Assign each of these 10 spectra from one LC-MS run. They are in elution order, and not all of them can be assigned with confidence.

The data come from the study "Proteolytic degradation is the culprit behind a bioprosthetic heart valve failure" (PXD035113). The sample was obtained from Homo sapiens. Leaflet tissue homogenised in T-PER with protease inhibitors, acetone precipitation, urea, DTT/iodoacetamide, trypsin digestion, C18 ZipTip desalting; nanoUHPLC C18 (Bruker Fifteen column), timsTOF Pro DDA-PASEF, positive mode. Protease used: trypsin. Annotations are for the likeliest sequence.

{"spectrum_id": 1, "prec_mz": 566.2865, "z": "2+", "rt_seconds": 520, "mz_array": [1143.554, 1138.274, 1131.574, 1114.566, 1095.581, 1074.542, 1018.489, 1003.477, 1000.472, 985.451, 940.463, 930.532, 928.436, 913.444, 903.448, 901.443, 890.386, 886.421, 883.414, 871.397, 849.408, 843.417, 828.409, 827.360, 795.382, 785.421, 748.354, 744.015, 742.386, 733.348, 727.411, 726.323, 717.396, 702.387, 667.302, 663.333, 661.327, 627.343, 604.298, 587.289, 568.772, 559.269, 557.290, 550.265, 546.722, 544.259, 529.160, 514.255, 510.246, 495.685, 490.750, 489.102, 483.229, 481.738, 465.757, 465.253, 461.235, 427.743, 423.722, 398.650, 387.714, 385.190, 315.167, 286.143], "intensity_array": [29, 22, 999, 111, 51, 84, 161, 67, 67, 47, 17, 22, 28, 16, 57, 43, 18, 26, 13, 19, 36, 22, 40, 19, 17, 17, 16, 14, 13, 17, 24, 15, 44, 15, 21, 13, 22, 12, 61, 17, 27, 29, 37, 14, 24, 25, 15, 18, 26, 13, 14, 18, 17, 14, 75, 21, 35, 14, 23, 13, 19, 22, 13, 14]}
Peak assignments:
m/z 661.327: y5
m/z 387.714: y6++ +L
m/z 903.448: y7 +E
m/z 1018.489: y8 +D
m/z 627.343: b5
m/z 928.436: b7 +D(cam)E
m/z 985.451: b8 +G
m/z 315.167: y3-H2O
m/z 886.421: y7-NH3
m/z 1000.472: y8-H2O
m/z 557.290: parent-H2O++
ID: LDELRD(cam)EGK, probability 35% / LDE(cam)LRDEGK, probability 15% / LD(cam)ELRDEGK, probability 15% / LDELRDE(cam)GK, probability 5% / other, probability 30%
The fragments leave the site open.

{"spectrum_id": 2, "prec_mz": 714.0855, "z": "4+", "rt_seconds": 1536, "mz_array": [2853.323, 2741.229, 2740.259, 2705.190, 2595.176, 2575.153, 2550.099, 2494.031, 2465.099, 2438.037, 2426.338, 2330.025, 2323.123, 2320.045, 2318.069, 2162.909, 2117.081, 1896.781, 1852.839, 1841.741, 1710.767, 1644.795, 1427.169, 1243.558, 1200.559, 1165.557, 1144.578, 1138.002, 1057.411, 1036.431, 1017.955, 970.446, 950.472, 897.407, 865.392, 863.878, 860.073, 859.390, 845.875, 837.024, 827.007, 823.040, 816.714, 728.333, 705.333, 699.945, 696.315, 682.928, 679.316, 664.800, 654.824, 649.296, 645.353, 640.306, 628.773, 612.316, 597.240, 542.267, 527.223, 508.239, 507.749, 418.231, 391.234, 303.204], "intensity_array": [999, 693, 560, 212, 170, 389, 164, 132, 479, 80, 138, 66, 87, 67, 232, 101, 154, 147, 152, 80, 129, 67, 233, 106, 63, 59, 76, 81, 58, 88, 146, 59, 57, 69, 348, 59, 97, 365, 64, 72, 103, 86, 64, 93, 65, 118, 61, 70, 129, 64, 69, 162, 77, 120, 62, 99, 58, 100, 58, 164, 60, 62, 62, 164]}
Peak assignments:
m/z 303.204: y3 +GVK
m/z 418.231: y4 +D
m/z 1165.557: y11
m/z 2318.069: y20
m/z 2465.099: y21 +F
m/z 2740.259: y23 +FQ
m/z 507.749: b7++
m/z 1200.559: b8 +W
m/z 696.315: y13-NH3++
m/z 2575.153: y22-H2O
m/z 1427.169: parent++
m/z 2853.323: parent
ID: LFQFH(cam)FHWGSTNEHGSEHTVDGVK, probability 15% / LFQFHFH(cam)WGSTNEHGSEHTVDGVK, probability 15% / other, probability 70%
The fragments leave the site open.

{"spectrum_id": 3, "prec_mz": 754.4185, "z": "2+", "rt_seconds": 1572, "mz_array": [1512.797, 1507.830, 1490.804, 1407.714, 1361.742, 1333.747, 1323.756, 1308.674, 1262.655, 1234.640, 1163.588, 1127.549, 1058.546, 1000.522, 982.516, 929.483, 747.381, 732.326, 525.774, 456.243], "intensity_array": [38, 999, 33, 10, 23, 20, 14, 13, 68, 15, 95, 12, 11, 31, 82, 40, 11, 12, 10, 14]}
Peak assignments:
m/z 929.483: b8
m/z 1000.522: b9 +A
m/z 1163.588: b10 +Y
m/z 1262.655: b11 +V
m/z 456.243: b8-H2O++
m/z 982.516: b9-H2O
m/z 1507.830: parent
ID: RAPSTW(ox)LTAYVVK, probability 25% / RAP(ox)STWLTAYVVK, probability 15% / other, probability 60%
The fragments leave the site open.

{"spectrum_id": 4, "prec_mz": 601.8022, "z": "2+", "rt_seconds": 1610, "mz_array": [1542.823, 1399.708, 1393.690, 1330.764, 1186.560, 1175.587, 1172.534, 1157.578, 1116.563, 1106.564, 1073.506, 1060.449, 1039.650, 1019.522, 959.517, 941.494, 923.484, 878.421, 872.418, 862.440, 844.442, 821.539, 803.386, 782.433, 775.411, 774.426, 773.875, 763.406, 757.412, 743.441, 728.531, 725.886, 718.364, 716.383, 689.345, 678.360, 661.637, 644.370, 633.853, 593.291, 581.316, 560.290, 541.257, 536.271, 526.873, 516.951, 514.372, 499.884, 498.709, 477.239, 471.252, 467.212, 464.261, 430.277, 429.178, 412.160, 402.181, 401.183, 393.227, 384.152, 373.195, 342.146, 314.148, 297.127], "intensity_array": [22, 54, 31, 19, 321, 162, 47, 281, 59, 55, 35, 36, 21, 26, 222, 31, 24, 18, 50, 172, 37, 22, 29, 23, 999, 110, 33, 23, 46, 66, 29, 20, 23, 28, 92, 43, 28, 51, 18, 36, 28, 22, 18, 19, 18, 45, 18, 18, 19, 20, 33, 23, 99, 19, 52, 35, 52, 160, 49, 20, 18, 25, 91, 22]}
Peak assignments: no assignments
ID: unassigned

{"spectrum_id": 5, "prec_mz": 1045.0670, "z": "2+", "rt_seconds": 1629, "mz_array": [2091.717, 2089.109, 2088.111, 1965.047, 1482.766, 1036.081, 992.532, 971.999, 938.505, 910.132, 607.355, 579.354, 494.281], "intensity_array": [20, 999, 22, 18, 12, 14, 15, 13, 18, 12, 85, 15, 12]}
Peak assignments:
m/z 1482.766: y14
m/z 494.281: b5
m/z 607.355: b6 +L
m/z 971.999: b19++
m/z 2089.109: parent
ID: TLAAHLPAEFTPAVHASLDK, probability 60% / other, probability 40%

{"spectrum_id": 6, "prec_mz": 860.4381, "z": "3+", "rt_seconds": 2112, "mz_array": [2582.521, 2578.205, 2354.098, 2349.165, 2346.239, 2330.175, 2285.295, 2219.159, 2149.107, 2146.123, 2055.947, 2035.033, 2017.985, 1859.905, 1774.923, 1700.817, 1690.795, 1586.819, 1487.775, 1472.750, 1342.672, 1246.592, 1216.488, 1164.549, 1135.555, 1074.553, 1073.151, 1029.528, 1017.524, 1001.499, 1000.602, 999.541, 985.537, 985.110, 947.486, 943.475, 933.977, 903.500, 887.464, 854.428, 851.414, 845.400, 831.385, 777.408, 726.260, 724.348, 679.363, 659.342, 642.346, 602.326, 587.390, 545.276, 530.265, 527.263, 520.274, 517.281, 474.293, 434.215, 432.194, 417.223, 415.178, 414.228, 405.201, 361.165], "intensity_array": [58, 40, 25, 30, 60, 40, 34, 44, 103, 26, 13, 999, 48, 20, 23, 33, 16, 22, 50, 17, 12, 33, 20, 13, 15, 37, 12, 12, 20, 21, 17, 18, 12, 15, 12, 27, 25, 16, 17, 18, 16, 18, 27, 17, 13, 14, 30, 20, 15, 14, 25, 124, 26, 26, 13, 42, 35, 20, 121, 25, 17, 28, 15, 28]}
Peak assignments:
m/z 587.390: y5
m/z 1000.602: y8 +YLH
m/z 1487.775: y13
m/z 1586.819: y14 +V
m/z 1774.923: y16 +ST
m/z 2035.033: y18 +PY
m/z 1074.553: y19++ +L
m/z 2219.159: y20 +A
m/z 432.194: b4
m/z 545.276: b5 +L
m/z 2017.985: y18-NH3
m/z 2330.175: y21-NH3
m/z 527.263: b5-H2O
m/z 1246.592: b12-H2O
m/z 517.281: a5
m/z 854.428: parent-H2O+++
ID: TMQALPYSTVGN(deam)SNNYLHLSVLR, probability 35% / TMQALPYSTVGNSNN(deam)YLHLSVLR, probability 30% / TMQALPYSTVGNSN(deam)NYLHLSVLR, probability 20%
The fragments leave the site open.

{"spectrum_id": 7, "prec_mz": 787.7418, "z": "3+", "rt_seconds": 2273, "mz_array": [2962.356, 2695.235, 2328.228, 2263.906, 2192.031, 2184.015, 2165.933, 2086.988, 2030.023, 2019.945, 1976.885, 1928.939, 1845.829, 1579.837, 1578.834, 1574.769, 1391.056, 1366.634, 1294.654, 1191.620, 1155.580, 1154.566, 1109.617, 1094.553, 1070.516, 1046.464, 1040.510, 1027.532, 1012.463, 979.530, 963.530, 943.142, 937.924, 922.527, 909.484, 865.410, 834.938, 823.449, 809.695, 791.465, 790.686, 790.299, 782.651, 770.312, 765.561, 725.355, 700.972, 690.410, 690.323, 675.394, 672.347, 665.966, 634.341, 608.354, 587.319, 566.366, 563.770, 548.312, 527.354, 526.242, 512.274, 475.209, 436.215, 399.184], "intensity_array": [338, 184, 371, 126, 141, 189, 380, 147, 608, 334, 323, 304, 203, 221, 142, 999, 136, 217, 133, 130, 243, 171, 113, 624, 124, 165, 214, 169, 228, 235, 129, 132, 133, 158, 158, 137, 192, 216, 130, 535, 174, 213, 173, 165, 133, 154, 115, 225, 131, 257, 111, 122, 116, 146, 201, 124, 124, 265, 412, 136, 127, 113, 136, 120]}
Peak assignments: no assignments
ID: unidentified

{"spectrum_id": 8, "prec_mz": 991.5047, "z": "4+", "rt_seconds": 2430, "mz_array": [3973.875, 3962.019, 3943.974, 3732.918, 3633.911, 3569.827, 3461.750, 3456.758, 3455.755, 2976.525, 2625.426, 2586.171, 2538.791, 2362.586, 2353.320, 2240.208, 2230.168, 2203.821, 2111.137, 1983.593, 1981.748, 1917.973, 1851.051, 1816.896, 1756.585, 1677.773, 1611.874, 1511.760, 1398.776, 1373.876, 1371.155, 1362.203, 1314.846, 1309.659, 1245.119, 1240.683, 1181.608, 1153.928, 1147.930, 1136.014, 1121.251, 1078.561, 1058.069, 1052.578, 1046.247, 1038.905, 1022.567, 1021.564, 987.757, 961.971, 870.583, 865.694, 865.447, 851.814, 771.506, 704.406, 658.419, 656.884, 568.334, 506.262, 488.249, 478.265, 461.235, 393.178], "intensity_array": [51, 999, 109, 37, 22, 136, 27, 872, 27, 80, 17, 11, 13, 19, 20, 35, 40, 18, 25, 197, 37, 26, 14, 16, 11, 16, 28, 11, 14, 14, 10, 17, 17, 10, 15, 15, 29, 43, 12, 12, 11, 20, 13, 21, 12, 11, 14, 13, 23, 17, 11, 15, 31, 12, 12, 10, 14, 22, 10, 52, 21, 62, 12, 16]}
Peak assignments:
m/z 1052.578: y8
m/z 1245.119: y20++
m/z 1309.659: y21++ +E
m/z 3456.758: y28
m/z 3569.827: y29 +L
m/z 3732.918: y30 +Y
m/z 393.178: b4
m/z 506.262: b5 +L
m/z 488.249: b5-H2O
m/z 478.265: a5
m/z 3962.019: parent
ID: AGTYLPQSYLIHEHMVITDRIENIDHLGFFIYR selected as M+1, probability 60% / other, probability 40%

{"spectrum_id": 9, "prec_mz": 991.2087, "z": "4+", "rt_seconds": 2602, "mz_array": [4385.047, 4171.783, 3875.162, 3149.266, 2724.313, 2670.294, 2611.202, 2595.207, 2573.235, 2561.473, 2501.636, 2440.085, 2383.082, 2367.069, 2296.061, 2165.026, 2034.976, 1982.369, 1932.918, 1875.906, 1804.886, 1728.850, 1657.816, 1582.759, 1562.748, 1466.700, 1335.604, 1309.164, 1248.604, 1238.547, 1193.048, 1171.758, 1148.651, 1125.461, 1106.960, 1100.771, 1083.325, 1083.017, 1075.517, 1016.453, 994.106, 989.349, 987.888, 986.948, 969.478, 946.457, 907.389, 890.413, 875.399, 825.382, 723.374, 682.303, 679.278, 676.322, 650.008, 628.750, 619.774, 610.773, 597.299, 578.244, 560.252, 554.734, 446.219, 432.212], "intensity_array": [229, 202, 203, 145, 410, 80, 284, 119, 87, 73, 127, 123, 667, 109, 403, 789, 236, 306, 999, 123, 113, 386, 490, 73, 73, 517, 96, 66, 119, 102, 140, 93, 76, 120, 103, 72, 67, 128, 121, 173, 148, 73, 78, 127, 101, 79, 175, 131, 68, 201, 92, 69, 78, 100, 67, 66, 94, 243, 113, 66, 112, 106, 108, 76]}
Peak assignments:
m/z 723.374: y13++
m/z 1657.816: y15 +PD
m/z 1728.850: y16 +A
m/z 1875.906: y17 +F
m/z 1932.918: y18 +G
m/z 2165.026: y20 +MT
m/z 1083.017: y20++
m/z 2296.061: y21 +M
m/z 2383.082: y22 +S
m/z 1248.604: y23++ +I
m/z 2611.202: y24 +D
m/z 2724.313: y25 +L
m/z 946.457: y26+++ +I
m/z 907.389: b8
m/z 1125.461: b10 +MS
m/z 1238.547: b11 +I
m/z 619.774: b11++
m/z 676.322: b12++ +L
m/z 610.773: b11-H2O++
m/z 825.382: b15-NH3++
m/z 890.413: b16-H2O++
m/z 1193.048: b22-NH3++
m/z 986.948: parent-NH3++++
ID: YRGDQDATMSILDISMMTGFAPDTDDLKQLAN(deam)GVDR, probability 65% / YRGDQDATMSILDISMMTGFAPDTDDLKQ(deam)LANGVDR, probability 5% / other, probability 30%
The fragments leave the site open.

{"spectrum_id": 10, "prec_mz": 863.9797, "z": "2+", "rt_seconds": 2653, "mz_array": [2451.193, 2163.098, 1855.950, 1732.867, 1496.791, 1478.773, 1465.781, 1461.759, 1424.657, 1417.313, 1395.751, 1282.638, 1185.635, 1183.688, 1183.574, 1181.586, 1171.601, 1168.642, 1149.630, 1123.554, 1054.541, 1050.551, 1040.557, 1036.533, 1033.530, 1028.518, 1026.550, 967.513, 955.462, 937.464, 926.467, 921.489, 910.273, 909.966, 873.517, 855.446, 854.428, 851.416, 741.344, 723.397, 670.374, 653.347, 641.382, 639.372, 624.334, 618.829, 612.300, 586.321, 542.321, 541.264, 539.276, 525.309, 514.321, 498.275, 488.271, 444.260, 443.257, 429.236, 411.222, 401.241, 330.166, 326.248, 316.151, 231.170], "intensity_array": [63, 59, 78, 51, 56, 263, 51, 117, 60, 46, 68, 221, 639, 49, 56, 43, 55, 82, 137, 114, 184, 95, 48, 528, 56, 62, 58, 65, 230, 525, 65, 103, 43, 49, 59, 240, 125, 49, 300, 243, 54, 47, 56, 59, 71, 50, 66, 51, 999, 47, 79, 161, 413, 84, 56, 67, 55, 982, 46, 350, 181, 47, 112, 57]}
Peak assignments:
m/z 231.170: y2 +VL
m/z 1185.635: y11
m/z 330.166: b3 +ITD
m/z 429.236: b4 +V
m/z 542.321: b5 +I
m/z 639.372: b6 +P
m/z 855.446: b8 +SE
m/z 926.467: b9 +A
m/z 1282.638: b12 +INE
m/z 1395.751: b13 +L
m/z 1496.791: b14 +T
m/z 670.374: y6-H2O
m/z 411.222: b4-H2O
m/z 1478.773: b14-H2O
m/z 401.241: a4
m/z 514.321: a5
m/z 316.151: int. TDV
m/z 612.300: int. PSEAIN
ID: ITDVIPSEAINELTVL, probability 99%
Mods: none
Calculated monoisotopic mass: 1725.9400 Da
Explained intensity: 51%
Bonds covered: 9 of 15
Specificity: one end was not made by the enzyme